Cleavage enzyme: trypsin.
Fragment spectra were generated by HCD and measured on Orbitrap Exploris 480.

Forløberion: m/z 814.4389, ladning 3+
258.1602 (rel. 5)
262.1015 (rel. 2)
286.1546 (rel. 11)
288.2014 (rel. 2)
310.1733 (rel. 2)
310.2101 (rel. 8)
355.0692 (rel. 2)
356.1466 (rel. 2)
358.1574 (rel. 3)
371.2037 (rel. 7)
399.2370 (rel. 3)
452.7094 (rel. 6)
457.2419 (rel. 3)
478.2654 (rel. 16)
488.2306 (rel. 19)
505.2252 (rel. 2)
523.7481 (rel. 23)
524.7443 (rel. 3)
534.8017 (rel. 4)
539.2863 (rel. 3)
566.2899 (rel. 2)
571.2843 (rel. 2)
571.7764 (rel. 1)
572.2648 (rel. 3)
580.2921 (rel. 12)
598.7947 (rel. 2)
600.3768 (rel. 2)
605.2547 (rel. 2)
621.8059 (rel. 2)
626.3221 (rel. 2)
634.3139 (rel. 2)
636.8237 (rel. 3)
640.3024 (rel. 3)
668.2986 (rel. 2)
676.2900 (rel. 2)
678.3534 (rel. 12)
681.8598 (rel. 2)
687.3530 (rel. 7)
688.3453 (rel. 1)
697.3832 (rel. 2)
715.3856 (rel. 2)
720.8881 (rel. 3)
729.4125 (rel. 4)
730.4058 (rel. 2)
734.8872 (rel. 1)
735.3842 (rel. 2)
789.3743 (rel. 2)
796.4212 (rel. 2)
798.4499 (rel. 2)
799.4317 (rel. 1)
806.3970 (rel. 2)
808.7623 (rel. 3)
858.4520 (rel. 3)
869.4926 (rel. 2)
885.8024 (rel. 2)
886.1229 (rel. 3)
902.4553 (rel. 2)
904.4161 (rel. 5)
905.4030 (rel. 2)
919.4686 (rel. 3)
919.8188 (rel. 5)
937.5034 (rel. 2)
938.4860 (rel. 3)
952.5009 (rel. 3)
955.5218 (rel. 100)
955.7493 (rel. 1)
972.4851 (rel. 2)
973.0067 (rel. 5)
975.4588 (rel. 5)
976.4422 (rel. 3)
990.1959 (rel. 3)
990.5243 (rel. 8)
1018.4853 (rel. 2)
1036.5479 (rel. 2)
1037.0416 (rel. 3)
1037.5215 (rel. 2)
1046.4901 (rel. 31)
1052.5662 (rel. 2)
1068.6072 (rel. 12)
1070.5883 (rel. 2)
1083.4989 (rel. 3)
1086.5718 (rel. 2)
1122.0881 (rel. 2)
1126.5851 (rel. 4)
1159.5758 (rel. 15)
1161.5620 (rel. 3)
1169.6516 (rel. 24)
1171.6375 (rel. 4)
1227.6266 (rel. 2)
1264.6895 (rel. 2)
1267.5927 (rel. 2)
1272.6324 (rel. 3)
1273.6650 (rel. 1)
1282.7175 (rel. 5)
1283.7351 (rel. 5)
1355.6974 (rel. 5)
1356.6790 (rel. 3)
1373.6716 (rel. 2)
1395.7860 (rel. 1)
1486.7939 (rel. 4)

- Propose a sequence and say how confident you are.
  KGGGAPASYDAALLTLPEEQALLR
Assignment confidence: almost certain

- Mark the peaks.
  955.5218 [y8] | 1046.4901 [b12] | 1169.6516 [y10] | 523.7481 [b12^2+] | 488.2306 [b11^2+] | 478.2654 [y8^2+] | 1159.5758 [b13] | 678.3534 [b15-H2O^2+] | 580.2921 [b13^2+] | 1068.6072 [y9] | 371.2037 [b5] | 687.3530 [b15^2+] | 452.7094 [b10^2+] | 975.4588 [b11] | 1282.7175 [y11] | 1355.6974 [b15-H2O] | 904.4161 [b10] | 1486.7939 [b16] | 534.8017 [y9^2+] | 729.4125 [y6] | 808.7623 [p-NH3^3+] | 1356.6790 [b15-NH3] | 636.8237 [b14^2+] | 938.4860 [y8-NH3] | 858.4520 [y7] | 539.2863 [b7] | 600.3768 [y5] | 626.3221 [b8] | 288.2014 [y2] | 789.3743 [b9] | 937.5034 [y8-H2O] | 735.3842 [b16-NH3^2+] | 605.2547 [int. PASYDA] | 571.2843 [b13-H2O^2+] | 356.1466 [int. PEE] | 734.8872 [b16-H2O^2+] | 571.7764 [b13-NH3^2+]

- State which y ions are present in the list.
  y2, y5, y6, y7, y8, y9, y10 and y11.

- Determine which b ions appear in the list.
  b5, b7, b8, b9, b10, b11, b12, b13, b14, b15 and b16.